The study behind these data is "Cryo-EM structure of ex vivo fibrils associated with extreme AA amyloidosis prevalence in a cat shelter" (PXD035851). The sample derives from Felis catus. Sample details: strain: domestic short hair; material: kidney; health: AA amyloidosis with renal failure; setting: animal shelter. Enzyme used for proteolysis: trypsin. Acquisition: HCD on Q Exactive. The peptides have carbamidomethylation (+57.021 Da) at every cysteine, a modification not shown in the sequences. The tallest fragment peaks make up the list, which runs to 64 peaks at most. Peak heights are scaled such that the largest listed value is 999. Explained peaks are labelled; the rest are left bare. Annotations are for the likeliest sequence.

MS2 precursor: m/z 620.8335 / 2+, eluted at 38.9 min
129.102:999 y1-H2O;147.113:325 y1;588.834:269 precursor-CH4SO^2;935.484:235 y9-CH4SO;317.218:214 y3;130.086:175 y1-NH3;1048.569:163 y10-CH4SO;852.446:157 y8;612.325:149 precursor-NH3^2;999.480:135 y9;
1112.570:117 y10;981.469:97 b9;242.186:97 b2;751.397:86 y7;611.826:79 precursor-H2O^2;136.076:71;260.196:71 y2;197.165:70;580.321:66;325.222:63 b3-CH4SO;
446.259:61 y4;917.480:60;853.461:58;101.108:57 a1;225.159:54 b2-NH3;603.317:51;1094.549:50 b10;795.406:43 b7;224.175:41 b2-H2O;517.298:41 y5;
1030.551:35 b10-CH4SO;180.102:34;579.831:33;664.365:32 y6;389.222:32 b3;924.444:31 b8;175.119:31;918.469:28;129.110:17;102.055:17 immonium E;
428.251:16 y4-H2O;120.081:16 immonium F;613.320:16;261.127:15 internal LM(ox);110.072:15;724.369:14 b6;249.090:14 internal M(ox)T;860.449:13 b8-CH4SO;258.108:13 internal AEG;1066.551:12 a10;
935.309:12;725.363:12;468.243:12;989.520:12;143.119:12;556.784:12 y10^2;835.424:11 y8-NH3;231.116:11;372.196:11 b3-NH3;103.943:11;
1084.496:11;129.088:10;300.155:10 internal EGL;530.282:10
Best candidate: KLM(ox)TSFAEGLK
How sure: 99%
Modified residues: oxidation on M3 | Elemental formula: C55H93N13O17S | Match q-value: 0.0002 | Source protein: Apolipoprotein C-I (APOC1, P0DM82)